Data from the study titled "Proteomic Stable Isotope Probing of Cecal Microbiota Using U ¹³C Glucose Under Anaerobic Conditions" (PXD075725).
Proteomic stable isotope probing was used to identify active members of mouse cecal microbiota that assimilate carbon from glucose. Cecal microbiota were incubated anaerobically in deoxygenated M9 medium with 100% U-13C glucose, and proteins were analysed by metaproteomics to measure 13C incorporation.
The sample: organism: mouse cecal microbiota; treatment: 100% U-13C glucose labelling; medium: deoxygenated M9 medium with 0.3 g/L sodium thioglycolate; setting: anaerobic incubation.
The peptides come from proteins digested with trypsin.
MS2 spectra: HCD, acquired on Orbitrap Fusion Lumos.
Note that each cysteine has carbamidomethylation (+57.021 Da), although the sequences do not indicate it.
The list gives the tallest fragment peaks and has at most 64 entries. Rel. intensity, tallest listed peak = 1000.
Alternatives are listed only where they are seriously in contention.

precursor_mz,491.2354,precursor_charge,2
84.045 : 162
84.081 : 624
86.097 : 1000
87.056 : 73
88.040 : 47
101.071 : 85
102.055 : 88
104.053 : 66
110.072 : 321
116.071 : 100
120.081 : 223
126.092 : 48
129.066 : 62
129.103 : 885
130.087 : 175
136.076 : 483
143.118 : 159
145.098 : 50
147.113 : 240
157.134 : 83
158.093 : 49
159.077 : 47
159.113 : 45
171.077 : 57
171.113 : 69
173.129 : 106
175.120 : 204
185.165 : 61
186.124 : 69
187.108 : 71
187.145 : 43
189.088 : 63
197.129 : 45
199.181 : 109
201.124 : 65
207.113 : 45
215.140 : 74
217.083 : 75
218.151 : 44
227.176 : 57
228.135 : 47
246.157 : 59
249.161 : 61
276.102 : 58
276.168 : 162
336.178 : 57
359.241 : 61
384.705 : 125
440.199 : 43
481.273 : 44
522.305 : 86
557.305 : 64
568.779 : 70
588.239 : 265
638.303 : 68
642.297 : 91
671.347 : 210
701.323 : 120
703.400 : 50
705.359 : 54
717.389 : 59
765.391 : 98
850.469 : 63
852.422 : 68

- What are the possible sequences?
  * TDNEYLAR - almost certain, 98%

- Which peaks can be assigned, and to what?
  86.097 (imm L/I), 136.076 (imm Y), 175.120 (y1), 84.045 (imm E-H2O), 765.391 (y6), 102.055 (imm E), 522.305 (y4), 217.083 (b2), 87.056 (imm N), 189.088 (a2), 359.241 (y3), 246.157 (y2), 158.093 (y1-NH3), 88.040 (imm D)

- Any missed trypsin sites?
  No missed sites.

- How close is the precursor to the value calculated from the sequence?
  Against the calculated m/z of 491.2354, the error is -0.1 ppm.